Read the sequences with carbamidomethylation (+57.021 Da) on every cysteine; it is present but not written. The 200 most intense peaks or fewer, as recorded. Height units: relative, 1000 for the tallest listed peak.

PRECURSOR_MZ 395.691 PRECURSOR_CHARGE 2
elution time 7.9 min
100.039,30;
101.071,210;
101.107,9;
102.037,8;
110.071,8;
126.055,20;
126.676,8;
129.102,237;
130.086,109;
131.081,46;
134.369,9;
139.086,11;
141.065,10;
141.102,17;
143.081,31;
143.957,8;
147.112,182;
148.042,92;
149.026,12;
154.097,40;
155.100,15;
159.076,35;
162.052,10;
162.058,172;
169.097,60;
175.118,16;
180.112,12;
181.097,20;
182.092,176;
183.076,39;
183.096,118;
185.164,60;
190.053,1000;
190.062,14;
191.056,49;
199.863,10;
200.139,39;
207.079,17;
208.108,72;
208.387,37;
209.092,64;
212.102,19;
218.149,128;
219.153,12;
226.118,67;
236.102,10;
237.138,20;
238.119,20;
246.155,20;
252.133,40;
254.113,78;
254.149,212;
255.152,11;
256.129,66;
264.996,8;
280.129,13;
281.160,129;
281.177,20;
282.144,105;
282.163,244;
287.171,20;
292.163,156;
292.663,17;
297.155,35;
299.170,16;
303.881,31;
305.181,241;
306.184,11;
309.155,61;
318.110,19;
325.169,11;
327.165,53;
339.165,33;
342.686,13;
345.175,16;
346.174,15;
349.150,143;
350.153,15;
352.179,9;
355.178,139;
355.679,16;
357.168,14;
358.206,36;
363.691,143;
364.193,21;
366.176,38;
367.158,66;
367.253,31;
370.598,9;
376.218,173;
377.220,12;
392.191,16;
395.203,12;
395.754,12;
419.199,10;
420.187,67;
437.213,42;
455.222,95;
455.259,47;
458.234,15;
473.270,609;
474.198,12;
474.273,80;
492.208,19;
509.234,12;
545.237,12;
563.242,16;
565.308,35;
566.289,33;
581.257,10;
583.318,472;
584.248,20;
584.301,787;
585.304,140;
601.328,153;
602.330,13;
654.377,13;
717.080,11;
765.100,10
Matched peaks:
- 147.112: y1
- 218.149: y2
- 305.181: y3
- 376.218: y4
- 473.270: y5
- 237.138: y5^2+
- 601.328: y6
- 190.053: b1
- 318.110: b2
- 129.102: y1-H2O
- 130.086: y1-NH3
- 200.139: y2-H2O
- 287.171: y3-H2O
- 358.206: y4-H2O
- 455.259: y5-H2O
- 583.318: y6-H2O
- 584.301: y6-NH3
- 292.163: y6-H2O^2+
- 254.113: b2-CH4SO
- 509.234: b5-CH4SO
- 162.058: a1
- 363.691: precursor-CH4SO^2+
- 131.081: int. AS-CO
- 141.065: int. AS-H2O
- 141.102: int. PA-CO
- 159.076: int. AS
- 169.097: int. PA
- 226.118: int. QP
- 238.119: int. PAS-H2O
- 256.129: int. PAS
- 297.155: int. QPA
- 327.165: int. PASA
- 101.071: immonium Q
- 101.107: immonium K
- 191.056: b1 13C
- 219.153: y2 13C
- 292.663: y6-H2O^2+ 13C
- 306.184: y3 13C
- 364.193: precursor-CH4SO^2+ 13C
- 377.220: y4 13C
- 474.273: y5 13C
- 585.304: y6-NH3 13C
- 602.330: y6 13C
Candidates:
#1 [Acetyl]-M[Oxidation]QPASAK - 99%
Mods: acetylation on the N-terminus and oxidation on M1
Calculated monoisotopic mass: 789.3691 Da
Intensity explained: 67%
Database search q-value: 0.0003
Species: Homo sapiens
Residues whose order the peaks leave open: none

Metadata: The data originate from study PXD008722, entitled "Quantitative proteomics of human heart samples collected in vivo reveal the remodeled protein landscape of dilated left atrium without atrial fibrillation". The sample was sourced from Homo sapiens. Sample conditions: material: right atrium biopsy; clinical group: mitral valve regurgitation; fraction: 12. Digest: trypsin. The mass spectrometer used was Q Exactive, with HCD as the fragmentation method.